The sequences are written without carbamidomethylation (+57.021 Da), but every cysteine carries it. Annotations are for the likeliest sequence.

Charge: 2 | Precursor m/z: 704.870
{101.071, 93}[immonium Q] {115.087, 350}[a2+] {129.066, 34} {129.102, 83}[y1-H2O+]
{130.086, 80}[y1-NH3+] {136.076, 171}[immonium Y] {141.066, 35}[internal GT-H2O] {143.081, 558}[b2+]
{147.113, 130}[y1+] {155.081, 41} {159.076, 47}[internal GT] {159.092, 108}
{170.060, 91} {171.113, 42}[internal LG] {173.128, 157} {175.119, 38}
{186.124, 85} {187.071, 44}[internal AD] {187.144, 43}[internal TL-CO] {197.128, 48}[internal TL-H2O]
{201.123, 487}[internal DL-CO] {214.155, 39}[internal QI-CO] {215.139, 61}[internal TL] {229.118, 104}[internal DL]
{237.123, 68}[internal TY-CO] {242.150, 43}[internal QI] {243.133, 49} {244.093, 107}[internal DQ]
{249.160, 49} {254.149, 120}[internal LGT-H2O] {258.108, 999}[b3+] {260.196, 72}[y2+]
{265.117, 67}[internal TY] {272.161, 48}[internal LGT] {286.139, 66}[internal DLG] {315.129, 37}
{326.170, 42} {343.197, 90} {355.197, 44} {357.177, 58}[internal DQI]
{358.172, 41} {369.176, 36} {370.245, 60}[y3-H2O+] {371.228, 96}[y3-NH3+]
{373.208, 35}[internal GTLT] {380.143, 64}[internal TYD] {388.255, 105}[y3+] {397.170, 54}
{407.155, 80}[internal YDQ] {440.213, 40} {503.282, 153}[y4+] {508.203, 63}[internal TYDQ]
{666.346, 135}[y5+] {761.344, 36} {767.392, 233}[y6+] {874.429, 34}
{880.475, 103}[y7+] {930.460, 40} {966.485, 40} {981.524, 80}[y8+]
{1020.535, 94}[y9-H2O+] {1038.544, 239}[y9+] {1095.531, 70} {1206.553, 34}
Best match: AADLGTLTYDQIK (secure, 99%)
Formula: C62H101N15O22
Backbone bonds with an ion: 11 of 12
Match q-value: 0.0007
Protein: Photosystem II extrinsic protein O (psbO, P11472)
Organism: Synechococcus elongatus
Termini: one end was not made by the enzyme

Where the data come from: Species sampled: Synechococcus elongatus PCC 7942 = FACHB-805. Isolated thylakoid membranes digested in-solution with trypsin (Rapigest, ammonium bicarbonate), C18 StageTip desalting; nanoLC-MS/MS on a Q Exactive in data-dependent top-10 mode; label-free quantification in Progenesis QI. Digestion of the proteins employed trypsin. Instrument of acquisition: Q Exactive.